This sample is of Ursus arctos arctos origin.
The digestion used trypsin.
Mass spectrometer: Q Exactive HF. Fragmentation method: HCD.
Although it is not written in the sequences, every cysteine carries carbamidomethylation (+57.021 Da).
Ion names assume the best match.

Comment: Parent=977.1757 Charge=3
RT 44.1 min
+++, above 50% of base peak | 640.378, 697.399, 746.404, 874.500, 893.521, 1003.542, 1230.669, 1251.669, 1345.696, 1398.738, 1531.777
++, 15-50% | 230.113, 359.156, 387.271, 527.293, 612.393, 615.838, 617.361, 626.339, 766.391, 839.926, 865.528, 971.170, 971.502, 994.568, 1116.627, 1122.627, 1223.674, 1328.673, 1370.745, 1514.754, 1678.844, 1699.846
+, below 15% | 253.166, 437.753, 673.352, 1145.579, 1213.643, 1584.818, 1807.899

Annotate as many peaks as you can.
387.27 (y3 +VLR), 617.36 (y5 +TE), 746.40 (y6 +E), 874.50 (y7 +K), 437.75 (y7^2), 1003.54 (y8 +E), 1116.63 (y9 +L), 1230.67 (y10 +N), 615.84 (y10^2), 1345.70 (y11 +D), 673.35 (y11^2), 1531.78 (y12 +W), 766.39 (y12^2), 1678.84 (y13 +F), 839.93 (y13^2), 1807.90 (y14 +E), 1145.58 (y19^2), 527.29 (b4), 640.38 (b5 +I), 697.40 (b6 +G), 893.52 (b8 +PV), 994.57 (b9 +T), 1122.63 (b10 +Q), 1251.67 (b11 +E), 626.34 (b11^2), 1398.74 (b12 +F), 1584.82 (b13 +W), 1699.85 (b14 +D), 1213.64 (y10-NH3), 1328.67 (y11-NH3), 1514.75 (y12-NH3), 253.17 (b2-NH3), 865.53 (a8), 1223.67 (a11), 1370.75 (a12), 971.17 (parent-H2O^3), 971.50 (parent-NH3^3), 230.11 (internal TQ), 359.16 (internal TQE)

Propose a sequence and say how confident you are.
* LREQIGPVTQEFWDNLEKETEVLR (99%)